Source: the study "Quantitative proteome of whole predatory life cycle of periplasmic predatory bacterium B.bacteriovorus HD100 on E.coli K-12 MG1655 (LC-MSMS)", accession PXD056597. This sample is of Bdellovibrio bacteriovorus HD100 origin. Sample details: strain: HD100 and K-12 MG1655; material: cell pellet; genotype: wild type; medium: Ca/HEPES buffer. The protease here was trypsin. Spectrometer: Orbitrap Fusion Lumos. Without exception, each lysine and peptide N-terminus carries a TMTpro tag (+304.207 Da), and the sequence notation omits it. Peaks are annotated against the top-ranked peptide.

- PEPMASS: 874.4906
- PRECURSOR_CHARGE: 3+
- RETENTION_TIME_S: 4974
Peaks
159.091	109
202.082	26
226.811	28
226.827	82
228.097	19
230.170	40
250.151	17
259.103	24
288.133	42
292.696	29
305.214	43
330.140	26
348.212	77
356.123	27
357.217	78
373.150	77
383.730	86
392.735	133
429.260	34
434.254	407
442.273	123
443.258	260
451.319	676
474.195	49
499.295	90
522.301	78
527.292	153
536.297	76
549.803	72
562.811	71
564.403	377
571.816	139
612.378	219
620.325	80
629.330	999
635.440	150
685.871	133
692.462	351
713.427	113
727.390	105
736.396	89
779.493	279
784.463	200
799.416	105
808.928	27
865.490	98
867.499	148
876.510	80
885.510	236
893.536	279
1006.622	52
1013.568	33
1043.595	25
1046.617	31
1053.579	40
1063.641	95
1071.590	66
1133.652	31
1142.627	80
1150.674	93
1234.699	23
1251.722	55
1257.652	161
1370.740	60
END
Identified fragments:
ion	m/z
y1	451.319
y2	564.403
y3	635.440
y4	692.462
y5	779.493
y6	893.536
y7	1006.622
y8	1063.641
y9	1150.674
y10	1251.722
b1	442.273
b2	499.295
b2²⁺	250.151
b3	612.378
b4	713.427
b4²⁺	357.217
b5	784.463
b5²⁺	392.735
b6	885.510
b6²⁺	443.258
b7	1071.590
b7²⁺	536.297
b8	1142.627
b8²⁺	571.816
b9	1257.652
b9²⁺	629.330
b10	1370.740
b10²⁺	685.871
b11²⁺	736.396
y6-NH3	876.510
y8-NH3	1046.617
y9-NH3	1133.652
y10-NH3	1234.699
b4-H2O²⁺	348.212
b5-H2O²⁺	383.730
b6-H2O	867.499
b6-H2O²⁺	434.254
b7-H2O	1053.579
b7-H2O²⁺	527.292
b8-H2O²⁺	562.811
b9-H2O²⁺	620.325
b11-H2O²⁺	727.390
b13-H2O²⁺	799.416
a7	1043.595
NS internal	202.082
NSG internal	259.103
TW internal	288.133
NSGA internal	330.140
WAD internal	373.150
TWAD internal	474.195
Imm-W	159.091
intact tag	305.214
Proposed peptides: {"HGITATWADLTSGLNSGAIK": 0.99}
Modified residues: only the fixed ones; Theoretical neutral mass: 2620.4470 Da; Precursor mass error: +1.1 ppm; Species: Bdellovibrio bacteriovorus; Observed mass: 2620.450 Da; Order not shown by the fragments: none